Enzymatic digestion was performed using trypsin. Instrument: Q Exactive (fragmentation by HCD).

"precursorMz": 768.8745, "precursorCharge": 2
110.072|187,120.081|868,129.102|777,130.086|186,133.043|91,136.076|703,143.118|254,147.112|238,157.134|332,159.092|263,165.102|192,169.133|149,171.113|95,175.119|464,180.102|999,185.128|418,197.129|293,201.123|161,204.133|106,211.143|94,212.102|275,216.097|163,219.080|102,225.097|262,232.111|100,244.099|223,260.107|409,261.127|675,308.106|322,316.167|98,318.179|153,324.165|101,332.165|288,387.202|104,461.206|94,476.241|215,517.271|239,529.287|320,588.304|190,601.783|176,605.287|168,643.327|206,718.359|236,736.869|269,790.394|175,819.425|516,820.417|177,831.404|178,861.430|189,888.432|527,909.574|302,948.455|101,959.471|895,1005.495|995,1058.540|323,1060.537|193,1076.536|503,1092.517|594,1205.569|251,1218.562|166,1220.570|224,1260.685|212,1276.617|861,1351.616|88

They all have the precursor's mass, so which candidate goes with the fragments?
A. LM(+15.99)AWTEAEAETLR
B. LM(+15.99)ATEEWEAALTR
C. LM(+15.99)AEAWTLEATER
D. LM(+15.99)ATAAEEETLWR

C - LM(+15.99)AEAWTLEATER. b and y ions that find a matching peak: 6 for A, 5 for B, 12 for C and 5 for D.

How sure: 99%
Peak labels:
m/z 159.09: imm. W
m/z 175.12: y1
m/z 197.13: b2-CH4SO
m/z 261.13: b2
m/z 332.17: b3
m/z 387.20: y3-H2O
m/z 461.21: b4
m/z 476.24: y4
m/z 605.29: y5
m/z 718.36: y6
m/z 736.87: parent-CH4SO++
m/z 819.43: y7
m/z 1005.50: y8
m/z 1058.54: y9-H2O
m/z 1076.54: y9
m/z 1205.57: y10
m/z 1276.62: y11